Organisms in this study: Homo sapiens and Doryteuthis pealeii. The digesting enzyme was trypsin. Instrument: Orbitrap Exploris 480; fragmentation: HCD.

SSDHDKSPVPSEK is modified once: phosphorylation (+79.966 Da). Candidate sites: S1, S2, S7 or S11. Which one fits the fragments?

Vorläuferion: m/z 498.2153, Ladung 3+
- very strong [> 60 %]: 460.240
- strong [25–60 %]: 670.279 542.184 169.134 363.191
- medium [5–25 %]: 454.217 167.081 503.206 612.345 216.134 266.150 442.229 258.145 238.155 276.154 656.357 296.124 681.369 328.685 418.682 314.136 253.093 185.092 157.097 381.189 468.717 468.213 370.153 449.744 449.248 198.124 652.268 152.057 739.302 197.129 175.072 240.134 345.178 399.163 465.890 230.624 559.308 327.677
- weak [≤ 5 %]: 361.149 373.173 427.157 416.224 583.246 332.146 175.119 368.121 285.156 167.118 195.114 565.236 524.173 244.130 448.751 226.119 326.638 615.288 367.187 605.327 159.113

It sits on S7: SSDHDKS[Phospho]PVPSEK. Putting the modification on S7 matches y6++ at 328.685, y4 at 460.240 and y6 at 656.357; putting it on S11 does not. Agreement with b2 at 175.072, b5 at 542.184 and b6 at 670.279 is found for S7 but not for S2. A fit to b2 at 175.072, b5 at 542.184 and b6 at 670.279 is obtained with S7 and not with S1.

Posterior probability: 0.98
Assigned peaks:
157.097: PS-CO internal
167.081: PS-H2O internal
169.134: PV-CO internal
175.072: b2
185.092: PS internal
197.129: PV internal
216.134: DK-CO internal
230.624: y4++
244.130: DK internal
253.093: DH internal
258.145: y2-H2O
276.154: y2
296.124: PSE-H2O internal
314.136: PSE internal
326.638: b6-H2O++
328.685: y6++
345.178: y3-H2O
363.191: y3
368.121: DHD internal
370.153: b7-H3PO4++
381.189: HDK internal
399.163: a4
418.682: b8-H3PO4++
427.157: b4
442.229: y4-H2O
460.240: y4
468.213: b9-H3PO4++
468.717: b9-H3PO4++ M+1
524.173: b5-H2O
542.184: b5
559.308: y5
652.268: b6-H2O
656.357: y6
670.279: b6
739.302: b7-H3PO4